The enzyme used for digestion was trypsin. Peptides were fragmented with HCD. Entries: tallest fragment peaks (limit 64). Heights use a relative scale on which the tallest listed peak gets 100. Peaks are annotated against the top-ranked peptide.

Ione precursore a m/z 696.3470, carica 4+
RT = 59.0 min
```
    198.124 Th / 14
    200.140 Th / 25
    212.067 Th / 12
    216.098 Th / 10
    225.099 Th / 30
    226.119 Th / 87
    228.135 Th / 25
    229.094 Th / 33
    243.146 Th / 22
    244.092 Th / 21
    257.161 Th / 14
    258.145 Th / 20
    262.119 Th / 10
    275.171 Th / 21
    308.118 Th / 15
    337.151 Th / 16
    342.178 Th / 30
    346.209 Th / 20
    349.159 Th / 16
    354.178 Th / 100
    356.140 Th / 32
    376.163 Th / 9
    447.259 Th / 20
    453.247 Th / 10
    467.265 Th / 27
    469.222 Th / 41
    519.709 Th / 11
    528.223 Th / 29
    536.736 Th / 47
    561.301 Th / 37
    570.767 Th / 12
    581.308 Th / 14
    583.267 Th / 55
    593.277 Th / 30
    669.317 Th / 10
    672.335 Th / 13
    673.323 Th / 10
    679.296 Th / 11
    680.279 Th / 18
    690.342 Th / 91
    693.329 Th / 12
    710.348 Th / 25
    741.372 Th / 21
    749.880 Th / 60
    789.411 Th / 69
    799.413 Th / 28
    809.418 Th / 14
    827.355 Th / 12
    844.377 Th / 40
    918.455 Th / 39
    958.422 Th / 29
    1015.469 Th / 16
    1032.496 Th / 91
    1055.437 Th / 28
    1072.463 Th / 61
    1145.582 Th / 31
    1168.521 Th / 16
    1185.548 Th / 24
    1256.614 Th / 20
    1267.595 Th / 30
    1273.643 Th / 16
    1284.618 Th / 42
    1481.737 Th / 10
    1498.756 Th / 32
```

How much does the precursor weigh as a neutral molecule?
(m/z − 1.00728) × 4 = 2781.359 Da.

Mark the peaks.
275.171 y2 +QK | 346.209 y3 +A | 447.259 y4 +T | 561.301 y5 +N | 690.342 y6 +E | 789.411 y7 +V | 918.455 y8 +E | 1032.496 y9 +N | 1145.582 y10 +L | 1273.643 y11 +Q | 1498.756 y13 +PQ | 749.880 y13++ | 799.413 y14++ +V | 225.099 b2 +HS | 356.140 b3 +M | 469.222 b4 +L | 583.267 b5 +N | 349.159 b6++ +N | 844.377 b7 +F | 958.422 b8 +N | 1072.463 b9 +N | 536.736 b9++ | 1185.548 b10 +I | 593.277 b10++ | 1284.618 b11 +V | 257.161 y2-H2O | 258.145 y2-NH3 | 672.335 y6-H2O | 1015.469 y9-NH3 | 1256.614 y11-NH3 | 1481.737 y13-NH3 | 741.372 y13-NH3++ | 679.296 b6-H2O | 680.279 b6-NH3 | 827.355 b7-NH3 | 1055.437 b9-NH3 | 528.223 b9-NH3++ | 1168.521 b10-NH3 | 1267.595 b11-NH3 | 198.124 int PQ-CO | 200.140 int LN-CO | 216.098 int NT | 226.119 int PQ | 228.135 int LN | 229.094 int NN | 244.092 int NE | 262.119 int NF | 342.178 int LNN | 354.178 int PQQ | 376.163 int NNF | 453.247 int VPQQ | 467.265 int PQQL | 581.308 int PQQLN | 710.348 int PQQLNE

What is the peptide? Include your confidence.
1. HSMLNNFNNIVPQQLNEVENTAQK	0.99

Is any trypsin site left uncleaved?
Missed sites: 0.